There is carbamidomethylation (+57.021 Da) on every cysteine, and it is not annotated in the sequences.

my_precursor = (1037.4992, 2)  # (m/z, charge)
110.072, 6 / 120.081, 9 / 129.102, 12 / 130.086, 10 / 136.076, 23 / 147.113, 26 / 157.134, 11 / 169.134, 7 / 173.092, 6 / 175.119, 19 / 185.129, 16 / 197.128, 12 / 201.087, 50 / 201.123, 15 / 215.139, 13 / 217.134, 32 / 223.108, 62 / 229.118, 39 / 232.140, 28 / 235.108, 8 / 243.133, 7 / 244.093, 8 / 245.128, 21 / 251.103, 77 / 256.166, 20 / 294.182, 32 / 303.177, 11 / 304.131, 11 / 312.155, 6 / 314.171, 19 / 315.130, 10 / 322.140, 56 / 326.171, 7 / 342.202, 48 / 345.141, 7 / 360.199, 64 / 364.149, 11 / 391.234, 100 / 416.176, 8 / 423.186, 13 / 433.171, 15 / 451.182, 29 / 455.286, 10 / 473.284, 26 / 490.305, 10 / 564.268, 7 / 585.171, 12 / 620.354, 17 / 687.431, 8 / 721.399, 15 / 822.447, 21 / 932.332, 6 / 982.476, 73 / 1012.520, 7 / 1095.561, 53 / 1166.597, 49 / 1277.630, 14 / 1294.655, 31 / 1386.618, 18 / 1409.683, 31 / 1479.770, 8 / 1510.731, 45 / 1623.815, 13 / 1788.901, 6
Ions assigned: imm F at 120.08; imm Y at 136.08; internal AI-CO at 157.13; internal AE-CO at 173.09; y1 at 175.12; internal AI at 185.13; internal LT-H2O at 197.13; internal AE at 201.09; internal LT at 215.14; a2 at 223.11; y2 at 232.14; internal YA at 235.11; internal EL at 243.13; internal DQ at 244.09; b2 at 251.10; y3 at 303.18; b3-H2O at 304.13; internal AEL at 314.17; internal DQA at 315.13; b3 at 322.14; internal TDQ at 345.14; y4 at 360.20; internal YAE at 364.15; internal TDQA at 416.18; a4 at 423.19; b4-H2O at 433.17; b4 at 451.18; y5 at 473.28; b5 at 564.27; y6 at 620.35; y7 at 721.40; y8 at 822.45; y9 at 982.48; y10 at 1095.56; y11 at 1166.60; y12-NH3 at 1277.63; y12 at 1294.66; y13 at 1409.68; y14 at 1510.73; y15 at 1623.82
First choice: SYAELTDQAICTTFLGAGR, almost certain, 99%
Mods: only the fixed ones
Molecular formula: C89H140N24O31S
Calculated monoisotopic mass: 2072.9837 Da
Precursor error: +0.1 ppm
Bond coverage: 17 of 18
Measured neutral mass: 2072.984 Da
Order taken from the database: S1-Y2

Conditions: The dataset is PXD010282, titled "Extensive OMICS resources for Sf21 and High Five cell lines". Species listed for the study: Spodoptera frugiperda and Trichoplusia ni. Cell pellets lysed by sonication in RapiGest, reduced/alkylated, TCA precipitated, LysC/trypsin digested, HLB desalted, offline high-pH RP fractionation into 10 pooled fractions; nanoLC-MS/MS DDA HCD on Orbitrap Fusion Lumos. Experimental condition: strain: Sf21; material: cells; extract: tryptic peptides, high pH reversed-phase prefractionated; method: MaxQuant Andromeda peak list, HCD FTMS. Proteins were digested with trypsin. Multiply charged fragments may be listed at their singly charged m/z, since the data were charge-deconvoluted.